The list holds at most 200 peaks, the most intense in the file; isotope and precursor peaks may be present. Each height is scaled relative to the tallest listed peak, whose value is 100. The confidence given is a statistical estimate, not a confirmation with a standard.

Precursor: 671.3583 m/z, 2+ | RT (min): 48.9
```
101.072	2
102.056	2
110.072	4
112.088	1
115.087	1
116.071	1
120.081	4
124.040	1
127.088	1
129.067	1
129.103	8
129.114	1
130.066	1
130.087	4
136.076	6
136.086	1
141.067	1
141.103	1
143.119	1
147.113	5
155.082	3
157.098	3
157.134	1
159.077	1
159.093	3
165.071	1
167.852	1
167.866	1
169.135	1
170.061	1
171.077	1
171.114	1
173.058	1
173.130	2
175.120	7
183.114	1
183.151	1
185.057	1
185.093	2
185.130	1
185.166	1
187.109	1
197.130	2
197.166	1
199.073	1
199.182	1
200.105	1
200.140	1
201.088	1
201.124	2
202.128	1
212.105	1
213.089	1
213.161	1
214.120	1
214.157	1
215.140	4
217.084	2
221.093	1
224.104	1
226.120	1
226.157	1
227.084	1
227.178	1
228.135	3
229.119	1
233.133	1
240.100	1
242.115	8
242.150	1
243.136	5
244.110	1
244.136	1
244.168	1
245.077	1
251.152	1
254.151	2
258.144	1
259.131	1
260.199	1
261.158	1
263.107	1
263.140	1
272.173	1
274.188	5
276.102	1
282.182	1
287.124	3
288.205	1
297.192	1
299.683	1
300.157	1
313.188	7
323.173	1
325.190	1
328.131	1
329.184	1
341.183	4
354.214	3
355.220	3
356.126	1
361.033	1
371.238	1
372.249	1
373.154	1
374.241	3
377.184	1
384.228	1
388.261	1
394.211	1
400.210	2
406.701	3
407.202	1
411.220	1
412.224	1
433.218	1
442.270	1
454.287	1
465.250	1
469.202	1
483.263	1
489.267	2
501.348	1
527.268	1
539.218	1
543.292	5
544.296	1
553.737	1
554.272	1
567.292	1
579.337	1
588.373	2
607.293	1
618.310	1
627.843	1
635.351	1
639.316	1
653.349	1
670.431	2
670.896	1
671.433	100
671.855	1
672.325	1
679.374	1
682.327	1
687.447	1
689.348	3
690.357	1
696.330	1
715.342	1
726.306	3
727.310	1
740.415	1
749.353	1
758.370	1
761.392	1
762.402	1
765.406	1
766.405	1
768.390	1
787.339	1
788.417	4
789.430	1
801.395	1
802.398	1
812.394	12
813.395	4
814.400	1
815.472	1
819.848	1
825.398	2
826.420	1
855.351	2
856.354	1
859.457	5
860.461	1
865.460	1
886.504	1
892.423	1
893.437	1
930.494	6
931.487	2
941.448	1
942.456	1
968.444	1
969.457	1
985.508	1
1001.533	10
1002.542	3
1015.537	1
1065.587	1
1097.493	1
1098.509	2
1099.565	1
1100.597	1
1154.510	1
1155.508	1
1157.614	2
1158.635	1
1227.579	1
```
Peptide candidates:
1. SPGVAAAVAEDGGLK - 0.99
Mods: none; Elemental formula: C57H96N16O21; Monoisotopic mass: 1340.6936 Da; Intensity explained: 26%; From protein: DCN1-like protein 5 (DCUN1D5, Q9BTE7); Protein's organism: Homo sapiens; Measured neutral mass: 1340.702 Da; Residues whose order the peaks leave open: none
Peak annotations:
  147.113 y1
  260.199 y2
  374.241 y4
  489.267 y5
  618.310 y6
  689.348 y7
  788.417 y8
  859.457 y9
  930.494 y10
  1001.533 y11
  1100.597 y12
  1157.614 y13
  627.843 y14++
  185.093 b2
  242.115 b3
  341.183 b4
  412.224 b5
  483.263 b6
  129.103 y1-H2O
  130.087 y1-NH3
  224.104 b3-H2O
  323.173 b4-H2O
  394.211 b5-H2O
  465.250 b6-H2O
  635.351 b8-H2O
  157.098 a2
  214.120 a3
  313.188 a4
  384.228 a5
  228.135 GVA internal
  242.150 VAA internal
  254.151 PGV internal
  300.157 VAE internal
  325.190 PGVA internal
  102.056 imm E
  690.357 y7 13C
  860.461 y9 13C
  1002.542 y11 13C

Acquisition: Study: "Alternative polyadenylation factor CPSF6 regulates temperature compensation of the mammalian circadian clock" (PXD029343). The sample material stems from Homo sapiens. Experimental condition: strain: U-2 OS; material: cells. The protease used was trypsin. These are HCD spectra acquired on Q Exactive HF.